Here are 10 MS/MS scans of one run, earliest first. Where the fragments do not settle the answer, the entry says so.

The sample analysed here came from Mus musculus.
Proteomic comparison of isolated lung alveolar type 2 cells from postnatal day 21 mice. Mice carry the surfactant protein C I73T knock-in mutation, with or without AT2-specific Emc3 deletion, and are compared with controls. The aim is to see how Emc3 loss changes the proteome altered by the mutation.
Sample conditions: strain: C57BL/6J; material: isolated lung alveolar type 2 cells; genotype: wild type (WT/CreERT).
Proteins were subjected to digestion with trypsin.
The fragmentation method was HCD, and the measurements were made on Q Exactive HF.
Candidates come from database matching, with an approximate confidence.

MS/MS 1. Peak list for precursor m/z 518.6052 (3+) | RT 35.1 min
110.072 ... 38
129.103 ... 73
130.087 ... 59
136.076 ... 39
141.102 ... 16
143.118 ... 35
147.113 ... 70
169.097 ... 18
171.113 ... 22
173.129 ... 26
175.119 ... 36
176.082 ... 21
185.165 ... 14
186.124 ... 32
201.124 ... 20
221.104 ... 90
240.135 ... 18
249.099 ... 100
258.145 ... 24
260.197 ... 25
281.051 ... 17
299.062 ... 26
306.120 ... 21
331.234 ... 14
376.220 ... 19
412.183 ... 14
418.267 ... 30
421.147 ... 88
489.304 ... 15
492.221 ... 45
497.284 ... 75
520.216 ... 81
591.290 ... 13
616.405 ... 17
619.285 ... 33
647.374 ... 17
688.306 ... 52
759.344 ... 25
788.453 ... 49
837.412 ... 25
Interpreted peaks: [(147.11, "y1"), (376.22, "y3"), (489.30, "y4"), (647.37, "y6"), (171.11, "b2"), (129.10, "y1-H2O"), (130.09, "y1-NH3"), (258.15, "y2-NH3"), (143.12, "a2"), (136.08, "imm. Y")]
Top candidate: AVK[Carbamidomethyl]YVEC[Carbamidomethyl]SALTQK - very weak

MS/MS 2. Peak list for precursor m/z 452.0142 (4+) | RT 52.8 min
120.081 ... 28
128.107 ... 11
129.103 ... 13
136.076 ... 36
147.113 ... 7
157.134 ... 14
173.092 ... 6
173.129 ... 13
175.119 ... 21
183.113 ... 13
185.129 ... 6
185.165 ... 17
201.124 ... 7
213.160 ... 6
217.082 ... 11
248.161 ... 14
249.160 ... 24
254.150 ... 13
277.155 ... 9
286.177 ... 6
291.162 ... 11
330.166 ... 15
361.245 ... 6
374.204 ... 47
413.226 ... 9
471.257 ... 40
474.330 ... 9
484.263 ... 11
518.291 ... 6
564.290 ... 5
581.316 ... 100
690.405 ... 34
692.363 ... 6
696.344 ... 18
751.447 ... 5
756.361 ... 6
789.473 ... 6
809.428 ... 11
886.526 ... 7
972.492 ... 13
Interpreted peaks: [(175.12, "y1"), (751.45, "y6"), (213.16, "b2"), (185.17, "a2"), (120.08, "imm. F")]
Top candidate: LVLVGDGGTGK[Carbamidomethyl]TTFVKR - very weak

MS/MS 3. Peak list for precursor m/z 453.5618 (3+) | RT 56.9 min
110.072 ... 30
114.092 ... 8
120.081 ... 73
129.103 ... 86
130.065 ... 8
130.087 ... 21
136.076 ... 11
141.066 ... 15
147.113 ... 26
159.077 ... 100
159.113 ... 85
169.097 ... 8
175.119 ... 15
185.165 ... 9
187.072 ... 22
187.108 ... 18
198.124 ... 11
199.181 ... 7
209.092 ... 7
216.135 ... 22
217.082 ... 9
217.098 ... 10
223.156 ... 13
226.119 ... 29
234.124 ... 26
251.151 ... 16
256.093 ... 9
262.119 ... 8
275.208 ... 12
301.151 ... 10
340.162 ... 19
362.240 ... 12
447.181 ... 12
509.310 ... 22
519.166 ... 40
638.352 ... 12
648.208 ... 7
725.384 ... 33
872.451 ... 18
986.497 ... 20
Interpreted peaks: [(147.11, "y1"), (275.21, "y2"), (362.24, "y3"), (509.31, "y4"), (638.35, "y5"), (725.38, "y6"), (872.45, "y7"), (986.50, "y8"), (187.07, "b2"), (129.10, "y1-H2O"), (130.09, "y1-NH3"), (256.09, "b3-H2O"), (159.08, "a2"), (159.11, "SV-CO internal"), (169.10, "SV-H2O internal"), (187.11, "SV internal"), (198.12, "SK-H2O internal"), (216.14, "SK internal"), (217.08, "SE internal"), (234.12, "NF-CO internal"), (262.12, "NF internal"), (301.15, "SVN internal"), (120.08, "imm. F")]
Top candidate: DASVNFSEFSKK - very strong
Calculated mass: 1357.6514 Da; Precursor error: +8.9 ppm

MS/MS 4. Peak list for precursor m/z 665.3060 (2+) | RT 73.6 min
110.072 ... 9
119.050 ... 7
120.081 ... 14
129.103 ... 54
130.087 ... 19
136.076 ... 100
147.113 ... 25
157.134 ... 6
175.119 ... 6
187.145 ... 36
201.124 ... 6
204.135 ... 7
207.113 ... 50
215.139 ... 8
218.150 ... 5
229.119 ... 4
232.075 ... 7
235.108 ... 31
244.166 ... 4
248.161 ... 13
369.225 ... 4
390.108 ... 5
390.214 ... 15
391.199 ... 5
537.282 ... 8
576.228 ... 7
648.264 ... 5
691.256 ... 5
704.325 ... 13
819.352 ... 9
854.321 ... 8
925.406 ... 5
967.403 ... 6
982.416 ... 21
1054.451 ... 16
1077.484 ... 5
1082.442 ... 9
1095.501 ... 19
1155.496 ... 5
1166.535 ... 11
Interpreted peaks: [(147.11, "y1"), (248.16, "y2"), (819.35, "y7"), (982.42, "y8"), (1095.50, "y9"), (1166.54, "y10"), (235.11, "b2"), (648.26, "b5"), (1082.44, "b9"), (129.10, "y1-H2O"), (130.09, "y1-NH3"), (1077.48, "y9-H2O"), (207.11, "a2"), (1054.45, "a9"), (120.08, "imm. F"), (136.08, "imm. Y")]
Top candidate: YALYDASFETK plus a sodium ion in place of a proton (+21.982 Da), site not determined - strong

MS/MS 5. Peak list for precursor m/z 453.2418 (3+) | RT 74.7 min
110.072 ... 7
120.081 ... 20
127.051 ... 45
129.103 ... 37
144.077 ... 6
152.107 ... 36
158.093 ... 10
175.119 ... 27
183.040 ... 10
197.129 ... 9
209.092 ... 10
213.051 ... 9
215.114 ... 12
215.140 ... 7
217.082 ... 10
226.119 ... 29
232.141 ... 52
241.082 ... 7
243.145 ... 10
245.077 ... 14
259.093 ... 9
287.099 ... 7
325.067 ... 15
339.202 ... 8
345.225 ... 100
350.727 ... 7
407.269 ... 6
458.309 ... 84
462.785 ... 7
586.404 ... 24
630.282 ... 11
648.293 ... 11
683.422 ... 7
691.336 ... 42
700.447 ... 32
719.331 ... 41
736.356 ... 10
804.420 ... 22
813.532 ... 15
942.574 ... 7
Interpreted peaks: [(175.12, "y1"), (232.14, "y2"), (345.23, "y3"), (458.31, "y4"), (586.40, "y5"), (700.45, "y6"), (350.73, "y6++"), (813.53, "y7"), (407.27, "y7++"), (942.57, "y8"), (287.10, "b2"), (158.09, "y1-NH3"), (215.11, "y2-NH3"), (683.42, "y6-NH3"), (462.79, "y8-H2O++"), (144.08, "a1"), (217.08, "DE-CO internal"), (241.08, "EE-H2O internal"), (243.15, "NK internal"), (245.08, "DE internal"), (259.09, "EE internal")]
Top candidate: [Carbamidomethyl]-NDEELNKLLGR - moderate

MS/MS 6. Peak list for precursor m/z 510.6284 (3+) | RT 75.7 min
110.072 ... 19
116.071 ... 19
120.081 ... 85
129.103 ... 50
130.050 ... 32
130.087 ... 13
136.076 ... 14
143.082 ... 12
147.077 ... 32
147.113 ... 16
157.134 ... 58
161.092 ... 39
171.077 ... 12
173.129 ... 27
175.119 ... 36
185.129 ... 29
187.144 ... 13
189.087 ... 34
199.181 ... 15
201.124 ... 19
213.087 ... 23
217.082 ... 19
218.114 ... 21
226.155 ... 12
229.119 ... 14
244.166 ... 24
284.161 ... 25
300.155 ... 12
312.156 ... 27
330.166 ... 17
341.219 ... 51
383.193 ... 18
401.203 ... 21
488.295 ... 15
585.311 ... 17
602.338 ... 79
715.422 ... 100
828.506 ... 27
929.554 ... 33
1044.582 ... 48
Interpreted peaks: [(175.12, "y1"), (488.30, "y3"), (602.34, "y4"), (715.42, "y5"), (828.51, "y6"), (929.55, "y7"), (1044.58, "y8"), (189.09, "b2"), (585.31, "y4-NH3"), (171.08, "b2-H2O"), (284.16, "b3-H2O"), (161.09, "a2"), (300.16, "AID internal"), (312.16, "IDT-H2O internal"), (330.17, "IDT internal"), (341.22, "IIN internal"), (401.20, "AIDT internal")]
Top candidate: TSIAIDTIINQK[Carbamidomethyl]R - moderate

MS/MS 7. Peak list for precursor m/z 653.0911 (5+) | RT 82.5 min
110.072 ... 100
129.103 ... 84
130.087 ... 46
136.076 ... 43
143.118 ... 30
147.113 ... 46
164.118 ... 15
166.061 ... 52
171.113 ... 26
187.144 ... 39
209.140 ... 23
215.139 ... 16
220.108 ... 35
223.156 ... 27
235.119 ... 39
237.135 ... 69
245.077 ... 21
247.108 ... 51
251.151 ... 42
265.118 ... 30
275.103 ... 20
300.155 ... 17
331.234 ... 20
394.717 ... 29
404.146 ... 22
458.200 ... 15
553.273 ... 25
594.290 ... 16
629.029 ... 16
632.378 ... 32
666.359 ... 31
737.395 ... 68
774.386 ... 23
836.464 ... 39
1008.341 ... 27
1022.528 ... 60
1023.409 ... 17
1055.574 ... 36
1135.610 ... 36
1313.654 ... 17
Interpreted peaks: [(147.11, "y1"), (632.38, "y5"), (1313.65, "y11"), (774.39, "y13++"), (129.10, "y1-H2O"), (130.09, "y1-NH3"), (275.10, "b2-H2O"), (404.15, "b3-H2O"), (265.12, "a2"), (110.07, "imm. H"), (136.08, "imm. Y")]
Top candidate: EYEATLEEC[Carbamidomethyl]C[Carbamidomethyl]AKDDPHAC[Carbamidomethyl]YSTVFD[Dehydrated]KLK - very weak

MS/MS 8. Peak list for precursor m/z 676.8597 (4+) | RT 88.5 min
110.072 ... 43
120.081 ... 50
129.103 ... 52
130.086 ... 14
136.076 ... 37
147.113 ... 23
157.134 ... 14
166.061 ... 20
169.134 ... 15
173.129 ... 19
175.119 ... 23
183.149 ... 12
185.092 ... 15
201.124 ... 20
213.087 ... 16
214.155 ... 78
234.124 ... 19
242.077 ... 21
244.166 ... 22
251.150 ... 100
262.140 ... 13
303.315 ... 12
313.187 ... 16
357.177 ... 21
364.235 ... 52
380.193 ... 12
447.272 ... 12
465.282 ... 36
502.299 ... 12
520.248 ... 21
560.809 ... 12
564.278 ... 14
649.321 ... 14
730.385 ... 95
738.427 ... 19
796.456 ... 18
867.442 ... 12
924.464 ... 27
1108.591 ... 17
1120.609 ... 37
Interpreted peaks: [(175.12, "y1"), (520.25, "y6"), (730.39, "y8"), (867.44, "y9"), (924.46, "y10"), (1108.59, "y12"), (357.18, "b3"), (214.16, "a2"), (313.19, "PSK internal"), (110.07, "imm. H")]
Top candidate: [Carbamidomethyl]-ALDLDPSKTNVSGGAIALGHPLGGSGSR - very weak

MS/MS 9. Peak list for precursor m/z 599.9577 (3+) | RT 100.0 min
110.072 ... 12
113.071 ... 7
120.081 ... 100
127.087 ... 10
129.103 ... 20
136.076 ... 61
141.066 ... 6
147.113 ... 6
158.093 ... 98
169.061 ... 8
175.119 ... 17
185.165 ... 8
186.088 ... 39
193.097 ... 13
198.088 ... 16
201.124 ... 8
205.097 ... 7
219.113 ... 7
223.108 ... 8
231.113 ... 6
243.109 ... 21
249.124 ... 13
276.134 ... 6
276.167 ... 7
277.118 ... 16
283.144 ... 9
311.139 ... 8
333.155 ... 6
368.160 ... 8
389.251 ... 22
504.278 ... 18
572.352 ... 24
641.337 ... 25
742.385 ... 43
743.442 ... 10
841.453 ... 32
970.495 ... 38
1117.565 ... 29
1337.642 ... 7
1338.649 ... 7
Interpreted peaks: [(175.12, "y1"), (276.17, "y2"), (389.25, "y3"), (504.28, "y4"), (641.34, "y5"), (742.39, "y6"), (841.45, "y7"), (970.50, "y8"), (1117.57, "y9"), (1337.64, "y11"), (186.09, "b2"), (243.11, "b3"), (158.09, "a2"), (201.12, "VT internal"), (205.10, "FG internal"), (219.11, "AF internal"), (249.12, "FE-CO internal"), (276.13, "GAF internal"), (277.12, "FE internal"), (283.14, "YF-CO internal"), (311.14, "YF internal"), (333.16, "GAFG internal"), (368.16, "FGY internal"), (110.07, "imm. H"), (120.08, "imm. F"), (136.08, "imm. Y"), (1338.65, "y11 isotope")]
Top candidate: [Carbamidomethyl]-GAGAFGYFEVTHDITR - moderate

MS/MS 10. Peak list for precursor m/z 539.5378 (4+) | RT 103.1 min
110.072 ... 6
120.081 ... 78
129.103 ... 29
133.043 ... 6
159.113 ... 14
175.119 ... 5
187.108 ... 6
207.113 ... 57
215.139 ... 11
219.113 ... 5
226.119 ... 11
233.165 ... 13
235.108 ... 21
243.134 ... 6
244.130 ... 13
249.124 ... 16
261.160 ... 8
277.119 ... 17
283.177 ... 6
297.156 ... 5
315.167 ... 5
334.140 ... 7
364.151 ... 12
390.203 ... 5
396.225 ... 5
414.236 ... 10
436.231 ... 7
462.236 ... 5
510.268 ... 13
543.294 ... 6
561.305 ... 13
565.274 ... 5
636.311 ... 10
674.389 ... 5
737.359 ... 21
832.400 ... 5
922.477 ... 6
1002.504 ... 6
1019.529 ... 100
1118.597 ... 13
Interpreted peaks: [(175.12, "y1"), (436.23, "y3"), (565.27, "y4"), (636.31, "y5"), (737.36, "y6"), (922.48, "y7"), (1019.53, "y8"), (510.27, "y8++"), (1118.60, "y9"), (187.11, "b2"), (1002.50, "y8-NH3"), (159.11, "a2"), (207.11, "SF-CO internal"), (215.14, "EL-CO internal"), (219.11, "FA internal"), (233.17, "LF-CO internal"), (235.11, "SF internal"), (243.13, "EL internal"), (244.13, "DK internal"), (249.12, "FE-CO internal"), (261.16, "LF internal"), (277.12, "FE internal"), (283.18, "PK[Carbamidomethyl] internal"), (315.17, "ADK internal"), (334.14, "FAD internal"), (364.15, "SFE internal"), (390.20, "FEL internal"), (414.24, "ADKV internal"), (462.24, "FADK internal"), (120.08, "imm. F")]
Top candidate: VSFELFADKVPK[Carbamidomethyl]TAENFR - strong
Calculated mass: 2154.1110 Da; Precursor error: +5.2 ppm